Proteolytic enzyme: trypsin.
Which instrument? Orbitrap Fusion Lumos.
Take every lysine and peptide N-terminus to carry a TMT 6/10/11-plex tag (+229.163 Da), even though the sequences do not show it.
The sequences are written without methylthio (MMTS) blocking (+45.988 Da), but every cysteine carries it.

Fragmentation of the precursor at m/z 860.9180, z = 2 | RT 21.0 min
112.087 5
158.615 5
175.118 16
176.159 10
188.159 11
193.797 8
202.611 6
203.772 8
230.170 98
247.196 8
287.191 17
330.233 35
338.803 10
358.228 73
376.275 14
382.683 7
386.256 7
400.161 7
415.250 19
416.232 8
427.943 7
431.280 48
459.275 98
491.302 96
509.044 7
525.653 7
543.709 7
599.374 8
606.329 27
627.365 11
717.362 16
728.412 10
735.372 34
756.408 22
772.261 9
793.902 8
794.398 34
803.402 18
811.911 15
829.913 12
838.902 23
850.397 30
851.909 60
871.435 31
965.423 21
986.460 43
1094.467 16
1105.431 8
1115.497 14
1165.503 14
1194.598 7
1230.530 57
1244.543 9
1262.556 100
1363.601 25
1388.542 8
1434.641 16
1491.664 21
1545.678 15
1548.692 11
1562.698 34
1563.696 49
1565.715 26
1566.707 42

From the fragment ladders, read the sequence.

Precursor m/z = 860.9180, charge = 2+, neutral mass = 1719.821 Da.

y ions in order from the C-terminus, measured from water plus a proton (19.018):
y2 491.302: +472.284 = possibly D + K(+229.16)
y3 606.329: +115.027 = D
y4 735.372: +129.043 = E
y5 850.397: +115.025 = D
y6 965.423: +115.026 = D
y7 1094.467: +129.044 = E
y8 1165.503: +71.036 = A
y9 1262.556: +97.053 = P
y10 1363.601: +101.045 = T
y11 1434.641: +71.040 = A
Gap between the last y ion and the whole peptide (MH+): 286.19 = G with the terminal +229.16

b ions read from the N-terminal end; the starting point is a proton (1.007):
b1 287.191: +286.184 = G with the terminal +229.16
b2 358.228: +71.037 = A
b3 459.275: +101.047 = T
b5 627.365: +168.090 = possibly A + P
b6 756.408: +129.043 = E
b7 871.435: +115.027 = D
b8 986.460: +115.025 = D
b9 1115.497: +129.037 = E
b10 1230.530: +115.033 = D
Difference between MH+ less water and the last b ion: 472.29 = possibly D + K(+229.16)

So far the sequence reads GATPAEDDED(472.284 Da), with masses in place of the unread parts.

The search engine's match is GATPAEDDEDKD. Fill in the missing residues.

472.284 Da is K(+229.16)D, whose residues add up to 472.285.
Peptide mass: 1719.820 Da (calculated).

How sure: 0.99
Peaks accounted for: 230.170 = cleaved tag, 287.191 = b1, 330.233 = a2, 358.228 = b2, 431.280 = a3, 459.275 = b3, 491.302 = y2, 599.374 = a5, 606.329 = y3, 627.365 = b5, 717.362 = y4-H2O, 728.412 = a6, 735.372 = y4, 756.408 = b6, 794.398 = b11^2+, 850.397 = y5, 851.909 = precursor-H2O^2+, 871.435 = b7, 965.423 = y6, 986.460 = b8, 1094.467 = y7, 1115.497 = b9, 1165.503 = y8, 1230.530 = b10, 1244.543 = y9-H2O, 1262.556 = y9, 1363.601 = y10, 1434.641 = y11